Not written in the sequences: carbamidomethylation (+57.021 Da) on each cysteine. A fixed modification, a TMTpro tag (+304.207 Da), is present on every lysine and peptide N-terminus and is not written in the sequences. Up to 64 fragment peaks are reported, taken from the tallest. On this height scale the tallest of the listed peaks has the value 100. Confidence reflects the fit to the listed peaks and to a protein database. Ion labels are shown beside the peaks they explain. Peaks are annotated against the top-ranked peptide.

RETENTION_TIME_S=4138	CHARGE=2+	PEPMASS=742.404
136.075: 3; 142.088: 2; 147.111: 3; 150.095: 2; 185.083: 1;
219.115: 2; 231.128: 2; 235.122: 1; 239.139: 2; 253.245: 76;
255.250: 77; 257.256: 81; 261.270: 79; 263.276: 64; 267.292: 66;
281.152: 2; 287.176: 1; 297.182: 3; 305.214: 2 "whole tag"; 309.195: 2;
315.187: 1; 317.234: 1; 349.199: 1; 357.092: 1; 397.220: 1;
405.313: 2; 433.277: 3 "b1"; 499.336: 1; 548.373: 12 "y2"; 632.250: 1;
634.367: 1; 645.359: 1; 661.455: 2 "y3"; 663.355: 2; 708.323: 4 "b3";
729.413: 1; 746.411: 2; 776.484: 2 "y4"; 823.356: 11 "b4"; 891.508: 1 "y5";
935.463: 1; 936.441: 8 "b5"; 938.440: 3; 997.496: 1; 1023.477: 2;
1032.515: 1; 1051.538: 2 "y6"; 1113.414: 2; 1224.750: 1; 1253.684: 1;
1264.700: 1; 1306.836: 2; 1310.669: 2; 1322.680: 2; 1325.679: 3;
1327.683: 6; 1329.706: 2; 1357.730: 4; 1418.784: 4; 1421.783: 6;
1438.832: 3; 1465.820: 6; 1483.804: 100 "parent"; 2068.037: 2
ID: QCDDLPK (prob. 0.90)
Mods: only the fixed ones | Molecular formula: C51[13C]14H108N12[15N]4O20S | Theoretical neutral mass: 1482.7998 Da | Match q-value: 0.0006 | Order not shown by the fragments: P6-K7

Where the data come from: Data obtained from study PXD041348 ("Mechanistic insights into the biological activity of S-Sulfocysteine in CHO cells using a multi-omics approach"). The sample under study is from Cricetulus griseus. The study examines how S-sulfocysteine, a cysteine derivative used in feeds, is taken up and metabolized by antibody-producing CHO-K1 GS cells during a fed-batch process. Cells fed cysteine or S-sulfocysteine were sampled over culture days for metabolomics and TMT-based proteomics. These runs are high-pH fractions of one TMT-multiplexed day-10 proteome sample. Digestion of the proteins employed trypsin. These spectra were measured on timsTOF Pro.